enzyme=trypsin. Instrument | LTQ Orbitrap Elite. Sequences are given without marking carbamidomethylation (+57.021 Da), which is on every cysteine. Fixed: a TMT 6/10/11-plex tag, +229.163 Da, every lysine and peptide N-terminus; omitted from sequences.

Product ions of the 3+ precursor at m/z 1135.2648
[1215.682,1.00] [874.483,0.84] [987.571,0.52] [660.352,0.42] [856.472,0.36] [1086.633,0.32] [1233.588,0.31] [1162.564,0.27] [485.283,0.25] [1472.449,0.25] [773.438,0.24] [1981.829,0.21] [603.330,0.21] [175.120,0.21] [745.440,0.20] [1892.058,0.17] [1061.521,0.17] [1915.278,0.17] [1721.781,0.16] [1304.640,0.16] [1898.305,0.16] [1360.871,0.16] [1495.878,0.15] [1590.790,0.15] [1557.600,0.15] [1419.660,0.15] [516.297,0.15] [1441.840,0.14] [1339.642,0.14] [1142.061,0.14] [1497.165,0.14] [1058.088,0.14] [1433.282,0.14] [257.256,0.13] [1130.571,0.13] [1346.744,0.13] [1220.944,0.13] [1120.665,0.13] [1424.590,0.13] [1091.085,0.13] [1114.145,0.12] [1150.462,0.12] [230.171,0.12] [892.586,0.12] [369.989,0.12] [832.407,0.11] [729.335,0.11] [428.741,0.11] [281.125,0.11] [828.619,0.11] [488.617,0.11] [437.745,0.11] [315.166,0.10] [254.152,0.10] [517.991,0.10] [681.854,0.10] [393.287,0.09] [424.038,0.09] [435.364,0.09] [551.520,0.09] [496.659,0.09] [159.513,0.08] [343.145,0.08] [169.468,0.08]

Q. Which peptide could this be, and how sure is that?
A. TNASGLTLVEIIAGINSTDAATQLQCTQGAR
Posterior probability: 99%
Also possible: nothing close

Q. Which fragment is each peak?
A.
| m/z | ion |
|---|---|
| 175.120 | y1 |
| 230.171 | cleaved tag |
| 315.166 | internal INS |
| 516.297 | b3 |
| 603.330 | b4 |
| 660.352 | b5 |
| 745.440 | a6 |
| 773.438 | b6 |
| 856.472 | b7-H2O |
| 874.483 | b7 |
| 987.571 | b8 |
| 1061.521 | y9 |
| 1086.633 | b9 |
| 1162.564 | y10 |
| 1215.682 | b10 |
| 1233.588 | y11 |
| 1304.640 | y12 |
| 1419.660 | y13 |
| 1441.840 | b12 |
| 1495.878 | b13-NH3 |
| 1721.781 | y16 |